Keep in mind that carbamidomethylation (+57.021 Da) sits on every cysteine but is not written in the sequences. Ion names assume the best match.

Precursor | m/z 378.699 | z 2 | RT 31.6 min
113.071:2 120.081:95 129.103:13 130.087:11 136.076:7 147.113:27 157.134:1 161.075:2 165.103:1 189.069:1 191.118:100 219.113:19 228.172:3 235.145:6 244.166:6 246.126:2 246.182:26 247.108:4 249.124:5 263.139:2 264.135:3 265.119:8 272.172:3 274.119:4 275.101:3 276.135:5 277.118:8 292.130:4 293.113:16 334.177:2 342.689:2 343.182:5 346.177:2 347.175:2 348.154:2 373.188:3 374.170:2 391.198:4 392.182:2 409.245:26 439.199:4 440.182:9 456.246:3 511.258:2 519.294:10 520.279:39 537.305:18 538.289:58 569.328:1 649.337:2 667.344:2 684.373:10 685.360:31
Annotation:
mz,ion
147.113,y1 +K
246.182,y2 +V
409.245,y3 +Y
538.289,y4 +Q[+0.9840]
685.360,y5 +F
343.182,y5++
219.113,b2 +AF
348.154,b3 +Q[+0.9840]
129.103,y1-H2O
130.087,y1-NH3
228.172,y2-H2O
520.279,y4-H2O
191.118,a2
235.145,internal YV-CO
249.124,internal FQ[+0.9840]-CO
263.139,internal YV
265.119,internal Q[+0.9840]Y-CO
277.118,internal FQ[+0.9840]
293.113,internal Q[+0.9840]Y
392.182,internal Q[+0.9840]YV
440.182,internal FQ[+0.9840]Y
120.081,immonium F
136.076,immonium Y
Sequence: AFQ[+0.9840]YVK
Confidence: 98%
Not ruled out: none found
Elemental formula: C37H53N7O10
Calculated mass: 755.3854 Da
Intensity explained: 83%
Protein match: Cathepsin L2 (CTSV, O60911)
Organism: Homo sapiens
Observed mass: 755.383 Da
Stretches of unproven order: none

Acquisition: Taxon: Homo sapiens. Peptides were produced with trypsin as the protease. Ions fragmented via HCD.